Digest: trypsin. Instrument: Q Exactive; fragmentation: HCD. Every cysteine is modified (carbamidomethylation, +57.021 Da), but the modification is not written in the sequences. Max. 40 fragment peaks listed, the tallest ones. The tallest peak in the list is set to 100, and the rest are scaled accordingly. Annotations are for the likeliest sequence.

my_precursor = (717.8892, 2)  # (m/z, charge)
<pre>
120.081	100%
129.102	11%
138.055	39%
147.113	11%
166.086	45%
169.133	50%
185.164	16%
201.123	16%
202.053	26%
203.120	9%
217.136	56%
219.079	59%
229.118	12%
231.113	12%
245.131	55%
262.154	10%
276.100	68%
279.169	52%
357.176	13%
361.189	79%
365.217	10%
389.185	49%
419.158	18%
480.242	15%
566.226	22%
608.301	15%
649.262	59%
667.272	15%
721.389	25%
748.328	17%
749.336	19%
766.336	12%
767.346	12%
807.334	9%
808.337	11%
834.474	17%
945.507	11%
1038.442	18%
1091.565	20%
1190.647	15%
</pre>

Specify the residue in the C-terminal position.
K, that is, lysine.

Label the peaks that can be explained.
147.113 [y1] | 365.217 [y3] | 480.242 [y4] | 608.301 [y5] | 721.389 [y6] | 834.474 [y7] | 1091.565 [y9] | 1190.647 [y10] | 245.131 [b2] | 129.102 [y1-H2O] | 201.123 [y2-NH3] | 945.507 [y8-NH3] | 217.136 [a2] | 357.176 [VEQ internal] | 120.081 [imm F]

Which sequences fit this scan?
LMVEQILQDFAK
How sure: 99%